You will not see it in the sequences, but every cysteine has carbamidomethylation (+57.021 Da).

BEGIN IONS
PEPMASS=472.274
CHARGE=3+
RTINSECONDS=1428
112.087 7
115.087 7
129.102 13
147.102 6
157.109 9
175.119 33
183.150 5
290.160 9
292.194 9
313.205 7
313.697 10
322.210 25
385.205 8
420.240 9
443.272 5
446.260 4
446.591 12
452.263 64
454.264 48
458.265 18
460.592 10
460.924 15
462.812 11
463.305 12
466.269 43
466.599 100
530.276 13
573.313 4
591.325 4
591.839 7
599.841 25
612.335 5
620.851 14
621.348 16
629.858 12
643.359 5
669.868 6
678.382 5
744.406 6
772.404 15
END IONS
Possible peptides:
1. RIMELEGRVRR, probability 99%
Mods: none | Elemental formula: C58H107N23O16S | Theoretical neutral mass: 1413.7987 Da | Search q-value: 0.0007 | Protein: Golgi membrane protein 1 (GOLM1, Q8NBJ4) | Residues: 45-55 | Precursor neutral mass: 1413.800 Da
Labelled peaks:
ion	m/z
R-NH3 immonium	112.087
y1-H2O	157.109
y1	175.119
y5-NH3 2+	313.697
y5 2+	322.210
y10 3+	420.240
y7 2+	443.272
precursor-H2O 3+	466.269
precursor-NH3 3+	466.599
b4	530.276
y9 2+	573.313
b10-NH3 2+	612.335
b10 2+	620.851
y10-NH3 2+	621.348
y10 2+	629.858
b5	643.359
a6	744.406
b6	772.404

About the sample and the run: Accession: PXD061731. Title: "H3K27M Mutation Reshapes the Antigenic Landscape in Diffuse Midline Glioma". Source organism: Homo sapiens. Cell pellets lysed in CHAPS buffer; HLA-I complexes immunoprecipitated with W6/32 on magnetic protein A beads; acid elution, C18 cleanup, stepwise acetonitrile fractions pooled into three pools; nanoLC C18 90-min gradient, Orbitrap Exploris 480 DDA, HCD. Sample details: strain: BT245; material: cells; genotype: H3K27M knockout (mutant H3F3A allele disrupted); health: diffuse midline glioma, H3K27-altered; treatment: untreated; medium: tumour stem medium; extract: HLA class I immunoprecipitation (W6/32). These are peptides measured without any protease digest. Fragmentation: HCD; instrument: Orbitrap Exploris 480.